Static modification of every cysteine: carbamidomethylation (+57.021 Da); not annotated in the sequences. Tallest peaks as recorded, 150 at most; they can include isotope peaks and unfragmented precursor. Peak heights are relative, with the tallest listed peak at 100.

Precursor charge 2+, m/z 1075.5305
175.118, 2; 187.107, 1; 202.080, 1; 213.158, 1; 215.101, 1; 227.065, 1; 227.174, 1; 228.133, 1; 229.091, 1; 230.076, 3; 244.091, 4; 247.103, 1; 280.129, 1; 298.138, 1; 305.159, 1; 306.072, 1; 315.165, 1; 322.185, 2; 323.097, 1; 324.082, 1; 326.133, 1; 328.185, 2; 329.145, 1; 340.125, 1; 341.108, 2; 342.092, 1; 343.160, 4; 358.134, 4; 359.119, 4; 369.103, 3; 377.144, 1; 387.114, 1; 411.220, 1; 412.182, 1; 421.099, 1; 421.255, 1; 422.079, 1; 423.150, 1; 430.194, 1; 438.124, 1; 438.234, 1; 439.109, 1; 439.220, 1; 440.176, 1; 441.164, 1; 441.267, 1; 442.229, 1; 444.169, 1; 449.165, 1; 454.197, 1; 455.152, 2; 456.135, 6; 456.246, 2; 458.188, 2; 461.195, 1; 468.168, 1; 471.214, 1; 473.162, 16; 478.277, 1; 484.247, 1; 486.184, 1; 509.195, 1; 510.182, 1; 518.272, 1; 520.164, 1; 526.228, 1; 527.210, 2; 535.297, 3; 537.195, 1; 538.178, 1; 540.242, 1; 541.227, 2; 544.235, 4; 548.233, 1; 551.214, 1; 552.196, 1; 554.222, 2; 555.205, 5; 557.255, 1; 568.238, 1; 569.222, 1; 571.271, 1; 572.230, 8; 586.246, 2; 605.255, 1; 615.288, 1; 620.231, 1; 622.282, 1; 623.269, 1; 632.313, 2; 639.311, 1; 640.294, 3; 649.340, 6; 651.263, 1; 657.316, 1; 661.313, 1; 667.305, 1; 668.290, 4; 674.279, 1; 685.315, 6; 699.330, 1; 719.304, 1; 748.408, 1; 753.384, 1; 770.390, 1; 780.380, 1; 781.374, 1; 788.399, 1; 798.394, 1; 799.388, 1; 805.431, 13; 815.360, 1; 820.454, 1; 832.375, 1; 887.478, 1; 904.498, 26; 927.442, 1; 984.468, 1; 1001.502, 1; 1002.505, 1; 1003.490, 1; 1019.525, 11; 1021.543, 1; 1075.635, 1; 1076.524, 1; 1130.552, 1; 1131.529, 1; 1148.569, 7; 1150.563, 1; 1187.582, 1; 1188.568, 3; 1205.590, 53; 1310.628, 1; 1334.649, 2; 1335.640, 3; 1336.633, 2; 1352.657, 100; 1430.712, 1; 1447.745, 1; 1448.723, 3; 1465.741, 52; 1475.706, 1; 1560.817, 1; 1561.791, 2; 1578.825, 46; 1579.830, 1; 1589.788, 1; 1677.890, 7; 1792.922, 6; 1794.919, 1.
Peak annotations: y1 +R at 175.12, y2 +F at 322.19, y3 +V at 421.26, y4 +G at 478.28, y5 +G at 535.30, y6 +N at 649.34, y7 +V at 748.41, y8 +G at 805.43, y9 +V at 904.50, y10 +D at 1019.53, y11 +E at 1148.57, y12 +G at 1205.59, y13 +F at 1352.66, y14 +I at 1465.74, y15 +L at 1578.83, y16 +V at 1677.89, y17 +D at 1792.92, b2 +ND at 230.08, b3 +Q at 358.13, b4 +D at 473.16, b5 +V at 572.23, b6 +L at 685.32, b7 +I at 798.39, b10 +FGE at 1131.53, y2-NH3 at 305.16, y5-NH3 at 518.27, y6-NH3 at 632.31, y8-NH3 at 788.40, y9-NH3 at 887.48, y11-H2O at 1130.55, y12-H2O at 1187.58, y12-NH3 at 1188.57, y13-H2O at 1334.65, y13-NH3 at 1335.64, y14-NH3 at 1448.72, y15-H2O at 1560.82, y15-NH3 at 1561.79, b3-H2O at 340.13, b3-NH3 at 341.11, b4-H2O at 455.15, b4-NH3 at 456.14, b5-H2O at 554.22, b5-NH3 at 555.21, b6-H2O at 667.31, b6-NH3 at 668.29, b7-H2O at 780.38, b7-NH3 at 781.37, b9-H2O at 984.47, a2 at 202.08, a5 at 544.24, a6 at 657.32, internal DV-CO at 187.11, internal VL at 213.16, internal DV at 215.10, internal LI at 227.17, internal NGG at 229.09, internal DQ at 244.09, internal DVL at 328.19, internal QDV at 343.16, internal DQD at 359.12, internal DVLI at 441.27, internal FGED at 449.17, internal QDVL at 456.25, internal DQDV at 458.19, y13-NH3 M+1 at 1336.63, y15 M+1 at 1579.83
Leading candidate: NDQDVLIFGEDVGVNGGVFR [very strong, 99%]
Chemical formula: C94H144N26O32; Error: +1.1 ppm; Share of listed intensity explained: 88%; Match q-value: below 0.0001; Precursor neutral mass: 2149.046 Da

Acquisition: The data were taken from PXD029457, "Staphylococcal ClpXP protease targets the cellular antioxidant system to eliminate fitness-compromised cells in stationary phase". Taxon: Staphylococcus aureus. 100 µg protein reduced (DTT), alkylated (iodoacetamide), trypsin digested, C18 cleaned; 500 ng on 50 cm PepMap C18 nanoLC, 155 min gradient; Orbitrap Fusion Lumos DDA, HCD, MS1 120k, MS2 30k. The protein sample was treated with trypsin for digestion. The experiment used Orbitrap Fusion Lumos as its mass spectrometer.